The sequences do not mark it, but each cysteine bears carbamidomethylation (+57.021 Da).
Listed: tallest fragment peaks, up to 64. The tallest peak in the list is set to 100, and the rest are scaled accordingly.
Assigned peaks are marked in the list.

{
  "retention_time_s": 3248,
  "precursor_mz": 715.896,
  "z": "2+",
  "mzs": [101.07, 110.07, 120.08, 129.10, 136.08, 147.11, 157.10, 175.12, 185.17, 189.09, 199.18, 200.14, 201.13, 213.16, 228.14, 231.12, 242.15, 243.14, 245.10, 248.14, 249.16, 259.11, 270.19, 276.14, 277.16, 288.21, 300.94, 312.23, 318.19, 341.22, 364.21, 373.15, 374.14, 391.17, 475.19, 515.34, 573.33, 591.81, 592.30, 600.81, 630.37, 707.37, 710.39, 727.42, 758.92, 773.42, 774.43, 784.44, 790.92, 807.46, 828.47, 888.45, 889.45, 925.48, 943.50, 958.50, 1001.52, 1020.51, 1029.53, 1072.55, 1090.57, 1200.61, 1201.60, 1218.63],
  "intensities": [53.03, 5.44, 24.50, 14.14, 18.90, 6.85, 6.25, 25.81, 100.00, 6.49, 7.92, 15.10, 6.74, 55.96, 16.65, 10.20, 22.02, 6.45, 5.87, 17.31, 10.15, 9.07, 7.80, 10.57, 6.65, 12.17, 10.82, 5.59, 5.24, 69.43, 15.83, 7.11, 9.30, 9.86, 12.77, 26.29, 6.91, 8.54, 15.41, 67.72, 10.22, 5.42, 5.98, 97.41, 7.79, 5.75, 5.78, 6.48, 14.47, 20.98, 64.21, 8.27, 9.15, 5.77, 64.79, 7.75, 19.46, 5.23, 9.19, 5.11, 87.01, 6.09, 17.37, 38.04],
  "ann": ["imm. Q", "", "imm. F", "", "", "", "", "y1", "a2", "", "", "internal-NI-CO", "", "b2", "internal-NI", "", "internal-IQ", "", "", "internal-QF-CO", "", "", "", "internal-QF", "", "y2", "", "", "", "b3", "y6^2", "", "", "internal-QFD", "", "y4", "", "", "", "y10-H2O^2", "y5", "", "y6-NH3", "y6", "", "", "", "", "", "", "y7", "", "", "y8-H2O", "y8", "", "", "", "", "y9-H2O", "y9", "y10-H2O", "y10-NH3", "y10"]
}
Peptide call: VIQFDTPDNILR (confident)
Elemental formula: C64H103N17O20
Bond coverage: 9 of 11
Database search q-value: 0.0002
Protein match: Quaternary amine transport ATP-binding protein (RAK27_17090, A0AAW9JUZ1)
Position in protein: 214-225
Organism: Carnobacterium maltaromaticum
Measured neutral mass: 1429.777 Da
Stretches of unproven order: V1-I2, N9-I10

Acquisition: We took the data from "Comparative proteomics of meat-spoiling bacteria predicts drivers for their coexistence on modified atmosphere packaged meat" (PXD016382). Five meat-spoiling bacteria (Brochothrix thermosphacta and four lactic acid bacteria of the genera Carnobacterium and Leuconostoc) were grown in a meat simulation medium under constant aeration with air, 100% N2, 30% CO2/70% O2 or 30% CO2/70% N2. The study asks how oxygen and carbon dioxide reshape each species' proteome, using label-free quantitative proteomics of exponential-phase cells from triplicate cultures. Digestion was done with trypsin. Spectra were acquired by HCD fragmentation; the instrument was Q Exactive HF-X.